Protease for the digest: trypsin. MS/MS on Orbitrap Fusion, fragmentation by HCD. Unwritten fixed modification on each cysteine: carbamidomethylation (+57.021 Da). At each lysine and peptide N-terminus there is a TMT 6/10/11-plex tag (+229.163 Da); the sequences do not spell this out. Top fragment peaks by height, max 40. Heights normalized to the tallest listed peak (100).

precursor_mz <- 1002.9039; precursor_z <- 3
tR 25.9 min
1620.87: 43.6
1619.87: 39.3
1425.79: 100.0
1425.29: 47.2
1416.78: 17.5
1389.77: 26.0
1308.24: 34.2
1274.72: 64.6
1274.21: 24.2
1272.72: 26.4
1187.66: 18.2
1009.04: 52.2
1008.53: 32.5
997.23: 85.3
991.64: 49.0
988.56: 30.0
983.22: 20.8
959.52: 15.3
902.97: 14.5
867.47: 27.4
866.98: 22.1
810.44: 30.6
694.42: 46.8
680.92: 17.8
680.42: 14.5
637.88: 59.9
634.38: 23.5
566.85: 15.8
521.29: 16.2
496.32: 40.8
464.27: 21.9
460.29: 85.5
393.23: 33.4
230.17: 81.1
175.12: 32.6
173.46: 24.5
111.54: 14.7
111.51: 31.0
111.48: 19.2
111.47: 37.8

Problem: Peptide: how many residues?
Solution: Number of residues: 21.

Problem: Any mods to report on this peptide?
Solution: Nope.

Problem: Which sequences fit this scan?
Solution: YAGLKPGELPTCESLKDTIAR (confidence 99%)

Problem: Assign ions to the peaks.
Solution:
y4 460.29
precursor-NH3+++ 997.23
intact tag 230.17
b17++ isotope 1274.72
b8++ 637.88
y16++ isotope 1009.04
b5 991.64
b9++ 694.42
y12 isotope 1620.87
b5++ 496.32
y12 1619.87
b1 393.23
y1 175.12
y16++ 1008.53
y12++ 810.44
b17++ 1274.21
b4 634.38
y13++ 866.98
b2 464.27
b20++ 1416.78
b3 521.29
y8++ 566.85